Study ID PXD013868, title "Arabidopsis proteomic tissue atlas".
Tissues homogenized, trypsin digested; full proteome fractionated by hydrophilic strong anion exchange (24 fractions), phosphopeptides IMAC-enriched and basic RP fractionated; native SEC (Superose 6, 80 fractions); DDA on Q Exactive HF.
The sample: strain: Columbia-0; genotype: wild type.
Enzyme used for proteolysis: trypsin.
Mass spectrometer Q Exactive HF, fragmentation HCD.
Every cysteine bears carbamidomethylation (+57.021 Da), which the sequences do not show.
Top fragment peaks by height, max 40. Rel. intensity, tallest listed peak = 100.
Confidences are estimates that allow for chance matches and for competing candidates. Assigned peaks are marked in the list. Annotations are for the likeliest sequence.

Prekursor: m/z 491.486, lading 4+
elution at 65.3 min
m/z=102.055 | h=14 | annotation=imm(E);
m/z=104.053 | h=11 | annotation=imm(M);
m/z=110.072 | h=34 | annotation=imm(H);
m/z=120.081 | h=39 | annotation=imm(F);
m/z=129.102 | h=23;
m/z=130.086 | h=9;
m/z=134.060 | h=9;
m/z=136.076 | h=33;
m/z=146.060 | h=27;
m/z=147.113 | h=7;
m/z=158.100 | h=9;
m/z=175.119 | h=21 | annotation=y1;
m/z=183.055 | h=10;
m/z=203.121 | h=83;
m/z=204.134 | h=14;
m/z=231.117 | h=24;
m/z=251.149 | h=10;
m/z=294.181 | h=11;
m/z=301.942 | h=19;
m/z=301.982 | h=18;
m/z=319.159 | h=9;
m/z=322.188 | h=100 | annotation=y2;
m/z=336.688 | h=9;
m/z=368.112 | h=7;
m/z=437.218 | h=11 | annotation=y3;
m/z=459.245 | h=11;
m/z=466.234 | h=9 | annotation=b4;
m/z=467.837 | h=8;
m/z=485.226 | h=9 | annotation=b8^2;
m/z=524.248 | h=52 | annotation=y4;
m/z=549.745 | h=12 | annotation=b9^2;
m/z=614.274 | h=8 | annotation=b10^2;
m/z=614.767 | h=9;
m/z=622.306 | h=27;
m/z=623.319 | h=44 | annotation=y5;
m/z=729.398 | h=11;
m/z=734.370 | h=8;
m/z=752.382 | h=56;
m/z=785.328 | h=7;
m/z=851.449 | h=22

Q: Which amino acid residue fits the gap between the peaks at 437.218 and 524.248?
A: The match is serine (S): gap 87.030, residue mass 87.032.

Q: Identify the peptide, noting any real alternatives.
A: KAHELNEM(+15.99)EELVSDFR, probability 99%

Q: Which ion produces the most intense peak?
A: mz=322.188; ion=y2; description=the last 2 residues (FR), charge 1+

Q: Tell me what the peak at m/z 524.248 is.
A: That peak, m/z 524.248, is y4: the last 4 residues (SDFR), charge 1+.

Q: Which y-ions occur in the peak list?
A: y1, y2, y3, y4 and y5.

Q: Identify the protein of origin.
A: Myosin heavy chain-like protein (At4g03620, Q9SY40), residues 197 to 212; the same sequence is also encoded elsewhere (other genes: 1).